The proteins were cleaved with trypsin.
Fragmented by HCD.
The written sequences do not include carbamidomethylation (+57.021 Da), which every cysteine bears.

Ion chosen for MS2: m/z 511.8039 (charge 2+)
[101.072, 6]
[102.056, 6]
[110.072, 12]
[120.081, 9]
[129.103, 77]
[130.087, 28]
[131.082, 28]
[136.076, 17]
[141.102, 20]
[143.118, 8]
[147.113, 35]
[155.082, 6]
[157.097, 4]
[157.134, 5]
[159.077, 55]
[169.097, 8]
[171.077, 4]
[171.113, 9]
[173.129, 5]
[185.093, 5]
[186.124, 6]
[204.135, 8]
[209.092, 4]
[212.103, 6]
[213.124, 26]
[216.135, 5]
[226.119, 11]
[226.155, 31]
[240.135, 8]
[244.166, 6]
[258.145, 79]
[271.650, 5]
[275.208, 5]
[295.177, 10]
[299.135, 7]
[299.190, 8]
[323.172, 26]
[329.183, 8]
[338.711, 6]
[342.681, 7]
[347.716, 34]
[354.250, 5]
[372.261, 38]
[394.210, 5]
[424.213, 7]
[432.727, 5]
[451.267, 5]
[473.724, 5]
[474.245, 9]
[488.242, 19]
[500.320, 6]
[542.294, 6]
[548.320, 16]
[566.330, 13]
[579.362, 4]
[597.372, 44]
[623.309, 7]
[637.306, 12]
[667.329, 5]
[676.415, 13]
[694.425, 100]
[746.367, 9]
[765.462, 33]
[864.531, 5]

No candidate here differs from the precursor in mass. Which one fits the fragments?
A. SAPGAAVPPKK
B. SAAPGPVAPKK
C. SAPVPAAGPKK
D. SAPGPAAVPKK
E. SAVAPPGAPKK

Answer: E
A count of matched b and y ions gives 5 for A, 5 for B, 6 for C, 5 for D and 13 for E.

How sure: almost certain, 99%
Fragment assignments:
- 129.103: y1-H2O+
- 130.087: y1-NH3+
- 131.082: a2+
- 141.102: internal AP-CO
- 143.118: internal AV-CO
- 147.113: y1+
- 155.082: internal PG
- 159.077: b2+
- 169.097: internal AP
- 171.113: internal AV
- 226.119: internal PGA
- 226.155: internal PK
- 240.135: b3-H2O+
- 258.145: b3+
- 275.208: y2+
- 299.190: y6++
- 323.172: internal APPG
- 329.183: b4+
- 347.716: y7++
- 354.250: y3-H2O+
- 372.261: y3+
- 451.267: internal PGAPK
- 500.320: y5+
- 548.320: internal PPGAPK
- 597.372: y6+
- 694.425: y7+
- 765.462: y8+
- 864.531: y9+